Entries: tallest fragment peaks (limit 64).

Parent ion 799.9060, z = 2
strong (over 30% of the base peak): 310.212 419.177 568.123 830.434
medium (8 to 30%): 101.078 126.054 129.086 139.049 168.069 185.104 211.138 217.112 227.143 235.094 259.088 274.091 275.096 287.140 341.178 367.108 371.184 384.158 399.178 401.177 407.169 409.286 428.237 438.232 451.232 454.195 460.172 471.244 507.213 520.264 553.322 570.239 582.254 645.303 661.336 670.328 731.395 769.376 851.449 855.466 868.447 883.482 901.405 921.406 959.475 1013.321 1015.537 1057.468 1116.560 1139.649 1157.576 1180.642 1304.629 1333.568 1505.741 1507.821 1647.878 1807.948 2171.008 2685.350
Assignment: DTNEPLVVIAQPSSE
Confidence: 0.90
Intensity explained: 29%
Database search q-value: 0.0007
Protein: Copper-transporting ATPase 1 (ATP7A, Q04656)
Protein positions: 446-460
Precursor neutral mass: 1597.797 Da
Fragment matches: 235.09 y2, 310.21 internal-PLV, 401.18 y4-H2O, 409.29 internal-PLVV, 419.18 y4, 460.17 b4, 670.33 b6, 769.38 b7, 830.43 y8, 851.45 b8-NH3, 868.45 b8, 1139.65 y11, 1180.64 b11

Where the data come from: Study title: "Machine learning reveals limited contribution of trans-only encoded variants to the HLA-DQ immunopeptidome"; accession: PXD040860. Organism(s): Homo sapiens. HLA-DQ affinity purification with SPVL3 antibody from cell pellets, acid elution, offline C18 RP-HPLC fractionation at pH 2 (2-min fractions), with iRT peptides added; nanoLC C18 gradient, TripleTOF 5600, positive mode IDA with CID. The sample: run type: fraction series; strain: IHW09075; material: HLA-homozygous B lymphoblastoid cells; medium: RPMI with 15% fetal bovine serum and sodium pyruvate; extract: HLA-DQ-bound peptides (SPVL3 antibody affinity eluate); fraction: RP-HPLC fraction 21. Take into account that no protease digestion was applied to these peptides. The mass spectrometer was TripleTOF 5600.